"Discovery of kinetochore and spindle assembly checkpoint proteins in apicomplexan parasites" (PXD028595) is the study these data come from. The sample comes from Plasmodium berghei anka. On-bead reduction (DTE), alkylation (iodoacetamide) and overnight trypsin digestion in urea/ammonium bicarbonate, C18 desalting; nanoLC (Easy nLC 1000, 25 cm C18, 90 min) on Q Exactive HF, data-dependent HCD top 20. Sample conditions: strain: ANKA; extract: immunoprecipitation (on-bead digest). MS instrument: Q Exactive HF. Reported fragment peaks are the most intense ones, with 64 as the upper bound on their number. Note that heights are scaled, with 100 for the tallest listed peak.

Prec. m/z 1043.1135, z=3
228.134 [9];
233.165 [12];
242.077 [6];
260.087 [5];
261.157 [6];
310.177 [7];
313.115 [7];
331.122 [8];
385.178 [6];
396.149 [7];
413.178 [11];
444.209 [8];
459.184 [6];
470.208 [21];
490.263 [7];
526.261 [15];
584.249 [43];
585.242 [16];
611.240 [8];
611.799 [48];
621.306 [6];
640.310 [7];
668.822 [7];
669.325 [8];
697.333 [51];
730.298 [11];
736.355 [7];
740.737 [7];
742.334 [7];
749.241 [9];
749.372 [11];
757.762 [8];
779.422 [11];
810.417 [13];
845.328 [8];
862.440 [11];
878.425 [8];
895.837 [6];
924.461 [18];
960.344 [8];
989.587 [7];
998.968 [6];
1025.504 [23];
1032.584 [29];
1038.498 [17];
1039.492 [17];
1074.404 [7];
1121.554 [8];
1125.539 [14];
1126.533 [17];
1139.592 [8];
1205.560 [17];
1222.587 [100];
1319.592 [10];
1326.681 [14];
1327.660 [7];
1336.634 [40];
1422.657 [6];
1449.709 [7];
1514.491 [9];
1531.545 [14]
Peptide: ISENGNDDN[Deamidated]NNNNDFLNPSNNILNC[Carbamidomethyl]YK
Estimated probability: 0.45
Competing matches: ISENGNDDNN[Deamidated]NNNDFLNPSNNILNC[Carbamidomethyl]YK - 0.25; ISENGNDDNNNN[Deamidated]NDFLNPSNNILNC[Carbamidomethyl]YK - 0.05; ISENGNDDNNN[Deamidated]NNDFLNPSNNILNC[Carbamidomethyl]YK - 0.05
Neutral mass: 3126.319 Da
Fragment assignments (first sequence): y2 (310.177), y3 (470.208), y4 (584.249), y5 (697.333), y6 (810.417), y7 (924.461), y8 (1038.498), y9 (1125.539), y10 (1222.587), y10++ (611.799), y11 (1336.634), y11++ (668.822), y12 (1449.709), b4 (444.209), b7 (730.298), b8 (845.328), b9 (960.344), b10 (1074.404), b14 (1531.545), y10-NH3 (1205.560), y11-NH3 (1319.592), LN internal (228.134), FL-CO internal (233.165), FL internal (261.157), SEN-H2O internal (313.115), SEN internal (331.122), NPSN internal (413.178), PSNNI internal (526.261), y4 13C (585.242), y11++ 13C (669.325), y8 13C (1039.492), y9 13C (1126.533)